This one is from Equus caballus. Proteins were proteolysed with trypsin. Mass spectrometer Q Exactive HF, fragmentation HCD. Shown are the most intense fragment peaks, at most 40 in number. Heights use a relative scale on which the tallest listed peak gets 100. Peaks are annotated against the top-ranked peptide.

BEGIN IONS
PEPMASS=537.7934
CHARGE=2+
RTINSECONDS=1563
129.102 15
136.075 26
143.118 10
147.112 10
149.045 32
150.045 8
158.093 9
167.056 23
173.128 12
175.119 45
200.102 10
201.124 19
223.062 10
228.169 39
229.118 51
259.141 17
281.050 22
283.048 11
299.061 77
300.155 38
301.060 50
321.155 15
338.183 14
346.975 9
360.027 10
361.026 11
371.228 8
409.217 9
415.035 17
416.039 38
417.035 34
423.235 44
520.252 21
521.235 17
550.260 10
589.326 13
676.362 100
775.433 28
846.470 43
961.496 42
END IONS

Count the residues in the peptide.
10 residues.

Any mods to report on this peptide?
No modifications to list.

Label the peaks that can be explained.
175.119 -> y1 +R, 589.326 -> y5, 676.362 -> y6 +S, 775.433 -> y7 +V, 846.470 -> y8 +A, 961.496 -> y9 +D, 229.118 -> b2 +ID, 300.155 -> b3 +A, 158.093 -> y1-NH3, 201.124 -> a2

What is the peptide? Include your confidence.
IDAVSAETIR
Estimated probability: 99%

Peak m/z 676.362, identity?
The peak at m/z 676.362 belongs to y6, i.e. the last 6 residues (SAETIR), charge 1+.

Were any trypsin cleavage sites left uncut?
None.

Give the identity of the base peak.
m/z 676.362, ion y6, the last 6 residues (SAETIR), charge 1+.